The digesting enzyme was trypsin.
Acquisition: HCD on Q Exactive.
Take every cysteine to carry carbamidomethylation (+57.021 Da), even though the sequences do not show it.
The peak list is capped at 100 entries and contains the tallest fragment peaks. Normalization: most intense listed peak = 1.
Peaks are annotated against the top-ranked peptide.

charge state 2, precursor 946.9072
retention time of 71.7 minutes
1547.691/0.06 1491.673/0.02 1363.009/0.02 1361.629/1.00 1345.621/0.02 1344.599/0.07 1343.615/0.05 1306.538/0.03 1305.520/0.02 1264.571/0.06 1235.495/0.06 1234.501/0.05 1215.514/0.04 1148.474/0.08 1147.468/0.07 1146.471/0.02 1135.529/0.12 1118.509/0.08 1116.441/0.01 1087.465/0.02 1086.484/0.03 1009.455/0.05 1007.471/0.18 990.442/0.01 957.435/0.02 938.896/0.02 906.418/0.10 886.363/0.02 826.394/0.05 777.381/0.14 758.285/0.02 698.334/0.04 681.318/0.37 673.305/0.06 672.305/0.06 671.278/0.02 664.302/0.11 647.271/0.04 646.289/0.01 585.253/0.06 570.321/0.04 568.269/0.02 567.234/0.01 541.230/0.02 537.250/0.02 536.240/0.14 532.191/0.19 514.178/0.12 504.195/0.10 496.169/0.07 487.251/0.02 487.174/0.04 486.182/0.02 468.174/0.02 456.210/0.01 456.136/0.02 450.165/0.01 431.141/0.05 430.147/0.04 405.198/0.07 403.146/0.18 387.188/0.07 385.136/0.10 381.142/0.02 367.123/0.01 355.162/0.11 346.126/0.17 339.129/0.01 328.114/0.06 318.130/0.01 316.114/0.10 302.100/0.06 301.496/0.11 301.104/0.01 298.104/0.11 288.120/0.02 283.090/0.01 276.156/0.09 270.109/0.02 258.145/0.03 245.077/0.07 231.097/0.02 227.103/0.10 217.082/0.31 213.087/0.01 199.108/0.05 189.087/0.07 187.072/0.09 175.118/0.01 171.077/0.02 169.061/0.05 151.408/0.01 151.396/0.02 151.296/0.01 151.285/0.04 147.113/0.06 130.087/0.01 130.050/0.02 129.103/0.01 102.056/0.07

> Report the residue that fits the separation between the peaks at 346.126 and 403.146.
Gap of 57.020 observed, consistent with residue mass 57.021 for glycine (G).

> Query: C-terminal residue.
Lysine (K).

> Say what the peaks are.
1361.629 = y(11); 681.318 = y(11)++; 217.082 = b(2); 532.191 = b(5); 1007.471 = y(8); 403.146 = b(4); 346.126 = b(3); 777.381 = y(6); 536.240 = y(4); 514.178 = b(5)-H2O; 1135.529 = y(9); 664.302 = y(5); 298.104 = internal EGE-H2O; 355.162 = internal PEQ; 227.103 = internal EP; 906.418 = y(7); 316.114 = internal EGE; 385.136 = b(4)-H2O; 504.195 = a(5); 187.072 = internal EG; 276.156 = y(2); 1118.509 = y(9)-NH3; 102.056 = immonium E; 387.188 = y(3)-H2O; 405.198 = y(3); 189.087 = a(2); 245.077 = internal DE; 1344.599 = y(11)-NH3; 1264.571 = y(10); 147.113 = y(1); 1547.691 = y(13); 302.100 = internal DEG; 672.305 = y(11)-H2O++; 328.114 = b(3)-H2O; 585.253 = internal PEQTE; 431.141 = internal DEGE; 169.061 = internal EG-H2O; 1343.615 = y(11)-H2O; 199.108 = internal EP-CO; 647.271 = y(5)-NH3; 698.334 = internal PEQTEL; 258.145 = y(2)-H2O; 758.285 = b(7); 568.269 = y(9)++; 231.097 = internal TE; 130.087 = y(1)-NH3; 1116.441 = b(10); 129.103 = y(1)-H2O; 213.087 = internal TE-H2O; 318.130 = a(3); 456.210 = internal PEQT; 646.289 = y(5)-H2O; 990.442 = y(8)-NH3

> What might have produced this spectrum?
1. TDEGEPEQTELQMEEK | 99%

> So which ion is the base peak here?
Peak at m/z 1361.629, assigned y(11): the last 11 residues (PEQTELQMEEK), charge 1+.

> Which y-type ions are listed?
y1, y2, y3, y4, y5, y6, y7, y8, y9, y10, y11 and y13.